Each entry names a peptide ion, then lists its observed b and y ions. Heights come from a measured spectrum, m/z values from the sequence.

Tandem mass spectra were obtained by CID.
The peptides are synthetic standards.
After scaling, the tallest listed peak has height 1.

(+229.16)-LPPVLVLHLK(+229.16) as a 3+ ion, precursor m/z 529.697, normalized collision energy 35
(313.713 : 0.56) y3++, (343.254 : 0.14) b1, (370.255 : 0.20) y4++, (376.276 : 0.90) y1
(419.789 : 0.10) y5++, (440.307 : 0.01) b2, (476.331 : 0.04) y6++, (489.360 : 1.00) y2
(549.865 : 0.71) b8++, (606.408 : 0.41) b9++, (622.918 : 0.37) y9++, (626.419 : 0.94) y3
(636.428 : 0.31) b4, (739.503 : 0.18) y4, (749.512 : 0.63) b5, (838.571 : 0.04) y5
(848.581 : 0.35) b6, (961.665 : 0.57) b7

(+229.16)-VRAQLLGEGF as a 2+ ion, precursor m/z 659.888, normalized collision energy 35
(223.108 : 0.05) y2, (329.239 : 0.03) b1, (399.263 : 0.07) b5++, (409.172 : 0.01) y4
(455.805 : 0.16) b6++, (484.316 : 0.13) b7++, (485.340 : 0.04) b2, (522.256 : 0.03) y5
(548.837 : 1.00) b8++, (556.377 : 0.02) b3, (577.348 : 0.39) b9++, (635.340 : 0.01) y6
(684.435 : 0.04) b4, (797.519 : 0.08) b5, (910.604 : 0.16) b6, (967.625 : 0.06) b7
(990.537 : 0.04) y9, (1096.668 : 0.07) b8, (1153.689 : 0.03) b9

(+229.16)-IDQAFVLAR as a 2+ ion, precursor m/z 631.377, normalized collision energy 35
(246.156 : 0.02) y2, (343.254 : 0.15) b1, (359.240 : 0.03) y3, (458.309 : 1.00) y4
(586.340 : 0.08) b3, (605.377 : 0.07) y5, (657.377 : 0.15) b4, (676.414 : 0.09) y6
(804.473 : 0.97) y7, (903.514 : 0.36) b6, (919.500 : 0.34) y8, (1016.598 : 0.20) b7
(1087.635 : 0.21) b8

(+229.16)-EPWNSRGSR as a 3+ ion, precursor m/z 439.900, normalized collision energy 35
(131.579 : 0.03) y2++, (160.090 : 0.01) y3++, (175.119 : 0.14) y1, (238.140 : 0.02) y4++
(262.151 : 0.03) y2, (281.656 : 0.07) y5++, (319.172 : 0.22) y3, (338.678 : 0.04) y6++
(359.213 : 0.59) b1, (431.718 : 0.05) y7++, (456.266 : 0.26) b2, (475.274 : 0.02) y4
(480.244 : 1.00) y8++, (500.264 : 0.11) b6++, (528.775 : 0.05) b7++, (562.306 : 0.02) y5
(572.291 : 0.24) b8++, (642.345 : 0.29) b3, (676.349 : 0.01) y6, (756.388 : 0.06) b4
(843.420 : 0.02) b5

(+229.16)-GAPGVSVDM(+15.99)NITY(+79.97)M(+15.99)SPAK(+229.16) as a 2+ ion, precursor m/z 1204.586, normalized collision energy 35
(358.229 : 0.04) b2, (376.276 : 0.03) y1, (512.303 : 0.02) b4, (544.366 : 0.08) y3
(611.371 : 0.06) b5, (631.398 : 0.04) y4, (698.403 : 0.03) b6, (778.433 : 0.02) y5
(797.472 : 0.05) b7, (912.499 : 0.26) b8, (977.449 : 0.01) y15++, (1021.463 : 0.03) y6
(1025.975 : 0.08) y16++, (1059.534 : 0.03) b9, (1061.494 : 0.02) y17++, (1122.510 : 0.08) y7
(1173.577 : 1.00) b10, (1235.594 : 0.01) y8, (1286.661 : 0.05) b11, (1349.637 : 0.02) y9
(1387.709 : 0.02) b12, (1496.673 : 0.11) y10, (1611.700 : 0.03) y11, (1630.739 : 0.02) b13
(1777.774 : 0.02) b14, (1797.800 : 0.04) y13, (1953.890 : 0.01) y15

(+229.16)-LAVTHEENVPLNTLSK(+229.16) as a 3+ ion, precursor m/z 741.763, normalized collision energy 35
(343.254 : 0.01) b1, (376.276 : 0.08) y1, (414.291 : 0.01) b2, (440.758 : 0.11) b6++
(463.308 : 0.24) y2, (501.313 : 0.10) y7++, (505.279 : 0.16) b7++, (513.360 : 0.03) b3
(550.847 : 0.02) y8++, (562.301 : 0.57) b8++, (576.392 : 0.13) y3, (611.835 : 1.00) b9++
(614.407 : 0.05) b4, (660.361 : 0.07) b10++, (677.440 : 0.11) y4, (716.904 : 0.09) b11++
(751.466 : 0.04) b5, (773.925 : 0.08) b12++, (791.482 : 0.14) y5, (824.449 : 0.10) b13++
(880.509 : 0.07) b6, (904.567 : 0.04) y6, (905.499 : 0.02) y14++, (924.507 : 0.04) b15++
(1001.619 : 0.95) y7, (1009.552 : 0.02) b7, (1100.688 : 0.02) y8, (1123.594 : 0.02) b8
(1214.731 : 0.02) y9, (1222.663 : 0.24) b9